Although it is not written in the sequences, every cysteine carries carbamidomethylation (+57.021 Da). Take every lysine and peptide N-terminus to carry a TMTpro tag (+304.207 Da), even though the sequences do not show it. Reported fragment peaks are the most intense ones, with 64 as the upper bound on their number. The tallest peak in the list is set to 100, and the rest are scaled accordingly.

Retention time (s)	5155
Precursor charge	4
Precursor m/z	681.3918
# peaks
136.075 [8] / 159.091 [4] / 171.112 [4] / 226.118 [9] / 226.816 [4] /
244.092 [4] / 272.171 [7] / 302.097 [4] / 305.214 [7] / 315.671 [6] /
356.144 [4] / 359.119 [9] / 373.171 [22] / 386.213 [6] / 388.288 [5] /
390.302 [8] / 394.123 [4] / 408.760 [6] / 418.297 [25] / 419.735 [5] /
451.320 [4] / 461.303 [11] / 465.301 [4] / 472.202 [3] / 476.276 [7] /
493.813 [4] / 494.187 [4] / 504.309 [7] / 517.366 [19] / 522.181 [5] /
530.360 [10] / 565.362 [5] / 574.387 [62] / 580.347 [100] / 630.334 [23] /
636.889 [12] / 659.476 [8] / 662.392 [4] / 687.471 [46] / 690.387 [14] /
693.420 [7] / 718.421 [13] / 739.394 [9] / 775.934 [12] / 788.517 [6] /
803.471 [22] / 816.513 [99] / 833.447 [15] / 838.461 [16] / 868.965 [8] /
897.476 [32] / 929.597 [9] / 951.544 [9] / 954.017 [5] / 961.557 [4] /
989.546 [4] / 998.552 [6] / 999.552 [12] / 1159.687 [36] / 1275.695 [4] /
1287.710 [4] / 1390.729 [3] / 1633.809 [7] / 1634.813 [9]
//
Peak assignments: 272.171 y2, 386.213 y3, 630.334 y5, 315.671 y5++, 1159.687 y7, 580.347 y7++, 636.889 y8++, 718.421 y9++, 775.934 y10++, 833.447 y11++, 868.965 y12++, 897.476 y13++, 954.017 y14++, 418.297 b1, 517.366 b2, 574.387 b3, 687.471 b4, 816.513 b5, 929.597 b6, 1287.710 b10, 390.302 a1, 659.476 a4, 788.517 a5, 171.112 int. GL, 244.092 int. GAD, 302.097 int. ADD, 359.119 int. GADD, 394.123 int. DDY, 530.360 int. PK, 136.075 Imm-Y, 305.214 cleaved tag
Putative peptide: IVGLEIGADDYIPKPFNPR
P(correct): 0.99
Modified residues: only the fixed ones
Chemical formula: C114[13C]14H202N26[15N]4O34
Calculated mass: 2721.5351 Da
Precursor error: +1.1 ppm
Order taken from the database: P13-K14, P15-F16, P18-R19
Further peaks fit a co-eluting peptide: GAAWLWPQE/2 at m/z 681.36, with 373.171 y3, 504.309 b3, 690.387 b4, 803.471 b5, 989.546 b6

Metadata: The protein sample was treated with trypsin for digestion. Run on Orbitrap Fusion Lumos.